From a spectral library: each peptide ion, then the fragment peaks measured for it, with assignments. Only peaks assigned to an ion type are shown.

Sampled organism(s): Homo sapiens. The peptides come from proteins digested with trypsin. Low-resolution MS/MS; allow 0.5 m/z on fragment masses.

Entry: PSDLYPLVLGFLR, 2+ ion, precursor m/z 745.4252
300.08 <13> b3
385.20 <13> a4
413.28 <10> b4
435.33 <5> y3
492.33 <9> y4
548.32 <17> a5
558.37 <14> b5-H2O
576.32 <35> b5
577.30 <13> b5+i
605.46 <10> y5
673.45 <5> b6
736.68 <13> prec-H2O²⁺
817.66 <5> y7
914.68 <100> y8
915.67 <54> y8+i
998.65 <5> b9
1077.75 <21> y9
1078.74 <12> y9+i
How sure: 99%